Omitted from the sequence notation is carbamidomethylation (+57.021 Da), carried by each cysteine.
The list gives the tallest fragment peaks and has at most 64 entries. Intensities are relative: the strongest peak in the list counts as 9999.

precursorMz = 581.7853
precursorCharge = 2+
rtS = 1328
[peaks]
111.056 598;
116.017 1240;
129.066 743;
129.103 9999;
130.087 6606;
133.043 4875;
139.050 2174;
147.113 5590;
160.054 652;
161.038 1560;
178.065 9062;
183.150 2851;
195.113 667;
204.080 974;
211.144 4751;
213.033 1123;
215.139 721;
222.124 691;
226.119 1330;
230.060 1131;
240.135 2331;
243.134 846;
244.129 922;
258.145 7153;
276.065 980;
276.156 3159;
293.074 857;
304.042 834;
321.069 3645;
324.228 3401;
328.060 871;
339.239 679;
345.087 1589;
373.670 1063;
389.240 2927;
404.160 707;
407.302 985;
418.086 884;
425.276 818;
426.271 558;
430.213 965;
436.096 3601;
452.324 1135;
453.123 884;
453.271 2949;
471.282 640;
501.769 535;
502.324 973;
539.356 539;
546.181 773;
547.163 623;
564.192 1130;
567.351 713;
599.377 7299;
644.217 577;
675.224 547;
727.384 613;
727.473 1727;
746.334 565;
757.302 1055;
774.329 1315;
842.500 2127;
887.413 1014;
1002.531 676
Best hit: (ac)-MSSESPLLEK (confidence 90%)
PTMs: acetylation on the N-terminus
Formula: C49H83N11O19S
Calculated mass: 1161.5587 Da
Precursor mass error: -2.3 ppm
Matched intensity: 43%
Backbone bonds with an ion: 5 of 9
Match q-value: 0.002
Taxon: Mus musculus
Precursor neutral mass: 1161.556 Da
Residues the ladder does not order: M1-S5
Annotated peaks: y1-H2O = 129.103 | y1-NH3 = 130.087 | y1 = 147.113 | y2-H2O = 258.145 | y2 = 276.156 | int. PLL = 324.228 | y3 = 389.240 | int. PLLE = 453.271 | y4 = 502.324 | b5 = 564.192 | y5 = 599.377 | a7 = 746.334 | b7 = 774.329 | b8 = 887.413

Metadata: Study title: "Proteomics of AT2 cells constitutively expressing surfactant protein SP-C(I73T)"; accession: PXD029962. Species: Mus musculus. Sample conditions: strain: C57BL/6J; material: isolated lung alveolar type 2 cells; genotype: wild type (WT/CreERT). Proteolysis: trypsin. Instrument and fragmentation method: Q Exactive HF, HCD.